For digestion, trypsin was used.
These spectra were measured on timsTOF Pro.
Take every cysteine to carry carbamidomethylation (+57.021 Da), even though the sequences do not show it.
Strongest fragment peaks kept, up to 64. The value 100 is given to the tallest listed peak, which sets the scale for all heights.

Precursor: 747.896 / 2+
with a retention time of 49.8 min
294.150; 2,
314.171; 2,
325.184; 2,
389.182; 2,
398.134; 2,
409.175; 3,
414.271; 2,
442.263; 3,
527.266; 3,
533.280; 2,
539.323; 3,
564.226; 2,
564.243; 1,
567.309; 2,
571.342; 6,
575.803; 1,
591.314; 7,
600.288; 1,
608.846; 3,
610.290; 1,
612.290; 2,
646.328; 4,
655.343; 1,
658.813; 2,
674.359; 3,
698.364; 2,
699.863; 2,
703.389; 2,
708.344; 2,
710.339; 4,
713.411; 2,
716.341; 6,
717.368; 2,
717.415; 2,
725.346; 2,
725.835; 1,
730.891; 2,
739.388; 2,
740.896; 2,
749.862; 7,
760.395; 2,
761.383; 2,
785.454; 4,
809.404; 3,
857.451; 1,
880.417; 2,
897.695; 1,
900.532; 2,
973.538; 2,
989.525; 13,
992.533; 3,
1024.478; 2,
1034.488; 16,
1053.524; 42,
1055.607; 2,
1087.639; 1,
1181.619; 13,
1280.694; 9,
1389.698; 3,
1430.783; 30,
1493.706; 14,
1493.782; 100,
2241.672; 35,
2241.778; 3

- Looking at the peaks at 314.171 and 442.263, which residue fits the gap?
  With a residue mass of 128.095, lysine (K) matches the gap of 128.092.

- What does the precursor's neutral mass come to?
  1493.777 Da = 2 × (m/z − 1.00728).

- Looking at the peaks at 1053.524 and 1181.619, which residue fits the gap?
  Taking the difference yields 128.095, in agreement with lysine (K), residue mass 128.095.

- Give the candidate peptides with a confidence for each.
  VDVKPFVTSIDM(+15.99)K
Probability: 0.99

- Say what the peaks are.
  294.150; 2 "y2",
314.171; 2 "b3",
325.184; 2 "?",
389.182; 2 "?",
398.134; 2 "?",
409.175; 3 "y3",
414.271; 2 "a4",
442.263; 3 "b4",
527.266; 3 "y9++",
533.280; 2 "?",
539.323; 3 "b5",
564.226; 2 "?",
564.243; 1 "?",
567.309; 2 "?",
571.342; 6 "?",
575.803; 1 "?",
591.314; 7 "y10++",
600.288; 1 "?",
608.846; 3 "?",
610.290; 1 "?",
612.290; 2 "?",
646.328; 4 "?",
655.343; 1 "?",
658.813; 2 "?",
674.359; 3 "?",
698.364; 2 "y12++",
699.863; 2 "?",
703.389; 2 "?",
708.344; 2 "?",
710.339; 4 "y6",
713.411; 2 "?",
716.341; 6 "?",
717.368; 2 "?",
717.415; 2 "?",
725.346; 2 "?",
725.835; 1 "?",
730.891; 2 "?",
739.388; 2 "prec-NH3++",
740.896; 2 "?",
749.862; 7 "?",
760.395; 2 "?",
761.383; 2 "?",
785.454; 4 "b7",
809.404; 3 "y7",
857.451; 1 "?",
880.417; 2 "?",
897.695; 1 "?",
900.532; 2 "?",
973.538; 2 "b9",
989.525; 13 "y9-CH4SO",
992.533; 3 "?",
1024.478; 2 "?",
1034.488; 16 "?",
1053.524; 42 "y9",
1055.607; 2 "?",
1087.639; 1 "?",
1181.619; 13 "y10",
1280.694; 9 "y11",
1389.698; 3 "?",
1430.783; 30 "?",
1493.706; 14 "?",
1493.782; 100 "?",
2241.672; 35 "?",
2241.778; 3 "?"

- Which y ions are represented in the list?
  y2, y3, y6, y7, y9, y10, y11 and y12.